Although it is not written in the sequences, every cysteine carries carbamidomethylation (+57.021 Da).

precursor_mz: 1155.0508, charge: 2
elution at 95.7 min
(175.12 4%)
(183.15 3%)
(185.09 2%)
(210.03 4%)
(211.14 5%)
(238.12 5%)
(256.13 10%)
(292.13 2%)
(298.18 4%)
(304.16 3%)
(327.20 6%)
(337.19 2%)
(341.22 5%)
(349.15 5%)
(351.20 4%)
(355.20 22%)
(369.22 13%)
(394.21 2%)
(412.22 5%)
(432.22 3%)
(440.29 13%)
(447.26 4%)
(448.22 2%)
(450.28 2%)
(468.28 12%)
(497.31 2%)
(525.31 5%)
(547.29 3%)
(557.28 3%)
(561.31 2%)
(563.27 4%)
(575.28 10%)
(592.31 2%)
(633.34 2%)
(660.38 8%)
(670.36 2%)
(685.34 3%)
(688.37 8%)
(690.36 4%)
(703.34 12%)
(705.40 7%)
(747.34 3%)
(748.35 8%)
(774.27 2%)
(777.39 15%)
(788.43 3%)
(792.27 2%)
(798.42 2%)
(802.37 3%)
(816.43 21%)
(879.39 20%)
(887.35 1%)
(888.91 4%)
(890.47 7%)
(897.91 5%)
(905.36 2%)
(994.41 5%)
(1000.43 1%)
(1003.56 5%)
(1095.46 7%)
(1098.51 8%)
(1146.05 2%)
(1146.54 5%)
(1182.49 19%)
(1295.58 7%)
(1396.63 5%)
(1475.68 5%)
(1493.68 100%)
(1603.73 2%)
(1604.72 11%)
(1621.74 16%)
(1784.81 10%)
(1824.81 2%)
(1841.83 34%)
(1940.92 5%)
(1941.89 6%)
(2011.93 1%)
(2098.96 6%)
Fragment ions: 175.12: y1, 304.16: y2, 432.22: y3, 563.27: y4, 748.35: y6, 879.39: y7, 994.41: y8, 1095.46: y9, 1182.49: y10, 1295.58: y11, 1396.63: y12, 1493.68: y13, 747.34: y13^2+, 1621.74: y14, 1784.81: y15, 1841.83: y16, 2011.93: y18, 2098.96: y19, 1098.51: y20^2+, 211.14: b2, 298.18: b3, 369.22: b4, 468.28: b5, 525.31: b6, 688.37: b7, 816.43: b8, 1475.68: y13-H2O, 1603.73: y14-H2O, 1604.72: y14-NH3, 802.37: y14-H2O^2+, 1824.81: y16-NH3, 351.20: b4-H2O, 450.28: b5-H2O, 670.36: b7-H2O, 798.42: b8-H2O, 183.15: a2, 341.22: a4, 440.29: a5, 497.31: a6, 660.38: a7, 788.43: a8, 1146.05: prec-H2O^2+, 1146.54: prec-NH3^2+, 185.09: int. PS, 238.12: int. PSA-H2O, 256.13: int. PSA, 292.13: int. YQ, 349.15: int. GYQ, 355.20: int. PSAV, 412.22: int. PSAVG, 448.22: int. VGYQ, 575.28: int. PSAVGY
Sequence: IPSAVGYQPTLSTDMGQMQER
How sure: near certain, 99%
PTMs: none | Monoisotopic mass: 2308.0828 Da | Precursor mass error: +1.9 ppm | Intensity explained: 81% | Backbone bonds with an ion: 19 of 20 | Measured neutral mass: 2308.087 Da | Order not shown by the fragments: G16-Q17

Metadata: The enzyme used for digestion was trypsin. Instrument for these spectra: Q Exactive.